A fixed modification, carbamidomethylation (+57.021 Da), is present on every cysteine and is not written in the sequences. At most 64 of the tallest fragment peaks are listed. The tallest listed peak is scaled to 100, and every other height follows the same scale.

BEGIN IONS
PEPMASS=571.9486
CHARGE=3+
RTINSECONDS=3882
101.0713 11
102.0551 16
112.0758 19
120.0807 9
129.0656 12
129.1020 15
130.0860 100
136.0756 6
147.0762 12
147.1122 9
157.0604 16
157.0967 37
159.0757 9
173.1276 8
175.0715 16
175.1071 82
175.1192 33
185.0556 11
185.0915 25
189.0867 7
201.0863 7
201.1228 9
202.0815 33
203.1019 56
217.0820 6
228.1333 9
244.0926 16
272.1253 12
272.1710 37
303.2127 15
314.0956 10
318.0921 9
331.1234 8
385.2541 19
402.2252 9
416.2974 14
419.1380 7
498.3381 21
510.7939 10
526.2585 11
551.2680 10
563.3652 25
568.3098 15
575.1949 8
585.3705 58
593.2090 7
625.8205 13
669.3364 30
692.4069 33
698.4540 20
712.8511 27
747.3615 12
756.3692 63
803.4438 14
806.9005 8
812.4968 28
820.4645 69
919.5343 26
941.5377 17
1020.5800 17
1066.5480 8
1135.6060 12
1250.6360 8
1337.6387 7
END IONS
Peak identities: 175.1192: y1, 303.2127: y2, 416.2974: y3, 563.3652: y4, 692.4069: y5, 820.4645: y6, 919.5343: y7, 1020.5800: y8, 510.7939: y8 2+, 1135.6060: y9, 568.3098: y9 2+, 1250.6360: y10, 625.8205: y10 2+, 669.3364: y11 2+, 712.8511: y12 2+, 756.3692: y13 2+, 203.1019: b2, 803.4438: y6-NH3, 402.2252: y6-NH3 2+, 747.3615: y13-H2O 2+, 185.0915: b2-H2O, 272.1253: b3-H2O, 175.1071: a2, 147.0762: SS-CO internal, 157.0604: SS-H2O internal, 173.1276: TV-CO internal, 175.0715: SS internal, 189.0867: TS internal, 201.1228: TV internal, 217.0820: DT internal, 228.1333: VQ internal, 318.0921: SDD internal, 419.1380: SDDT internal, 101.0713: imm(Q), 102.0551: imm(E), 120.0807: imm(F)
Possible identities:
1. TTSSSDDTVQEFLKR, probability 99%
Mods: none; Molecular formula: C71H116N20O29; Precursor error: +1.3 ppm; Intensity explained: 58%; Backbone bonds with an ion: 13 of 14; Taxon: Marchantia polymorpha; Observed mass: 1712.824 Da; Residues the ladder does not order: none

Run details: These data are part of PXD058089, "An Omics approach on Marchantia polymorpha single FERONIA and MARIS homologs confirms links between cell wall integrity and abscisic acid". The sample comes from Marchantia polymorpha. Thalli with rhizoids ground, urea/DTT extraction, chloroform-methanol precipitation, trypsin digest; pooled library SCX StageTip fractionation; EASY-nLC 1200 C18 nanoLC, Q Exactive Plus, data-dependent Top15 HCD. Digestion: trypsin. The measurements used Q Exactive Plus as the mass spectrometer and HCD for fragmentation.